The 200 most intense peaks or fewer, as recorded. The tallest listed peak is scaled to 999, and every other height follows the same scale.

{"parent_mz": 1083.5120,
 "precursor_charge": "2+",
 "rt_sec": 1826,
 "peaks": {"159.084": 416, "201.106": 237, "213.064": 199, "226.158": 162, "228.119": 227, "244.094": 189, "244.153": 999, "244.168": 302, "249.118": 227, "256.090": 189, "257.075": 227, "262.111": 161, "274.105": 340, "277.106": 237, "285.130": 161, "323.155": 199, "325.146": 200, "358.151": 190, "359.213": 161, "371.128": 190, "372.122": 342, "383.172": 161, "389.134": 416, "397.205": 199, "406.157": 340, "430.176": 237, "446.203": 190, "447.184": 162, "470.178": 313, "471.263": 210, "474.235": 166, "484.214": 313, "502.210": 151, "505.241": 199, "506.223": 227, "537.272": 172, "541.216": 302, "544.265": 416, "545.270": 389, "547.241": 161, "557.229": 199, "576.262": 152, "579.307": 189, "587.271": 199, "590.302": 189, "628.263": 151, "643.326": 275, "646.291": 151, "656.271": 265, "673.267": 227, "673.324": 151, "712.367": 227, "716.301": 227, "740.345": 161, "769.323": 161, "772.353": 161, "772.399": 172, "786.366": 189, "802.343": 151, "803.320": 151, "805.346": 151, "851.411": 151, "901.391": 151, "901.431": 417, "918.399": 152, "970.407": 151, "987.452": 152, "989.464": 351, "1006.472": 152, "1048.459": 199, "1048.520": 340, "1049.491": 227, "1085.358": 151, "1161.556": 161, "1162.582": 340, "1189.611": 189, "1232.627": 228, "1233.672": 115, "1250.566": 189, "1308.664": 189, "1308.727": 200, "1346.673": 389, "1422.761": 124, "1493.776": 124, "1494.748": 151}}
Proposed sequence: WSDLGNFNALFEEVANDPK
Match confidence: highly likely
Close rivals: n/a
Theoretical neutral mass: 2165.0065 Da
Matched intensity: 17%
Bonds covered: 7 of 18
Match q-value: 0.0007
Marked peaks:
y(8)	901.431
y(5)	544.265
y(12)	1346.673
y(9)	1048.520
b(4)-H2O	484.214
y(2)	244.168
b(6)-NH3	656.271
y(11)	1232.627
y(7)	772.399
y(2)-H2O	226.158
b(9)-H2O	987.452
b(7)-H2O	802.343

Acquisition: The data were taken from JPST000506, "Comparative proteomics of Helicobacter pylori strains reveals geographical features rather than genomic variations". Conditions of this sample: organism: Helicobacter pylori. Proteins were proteolysed with trypsin.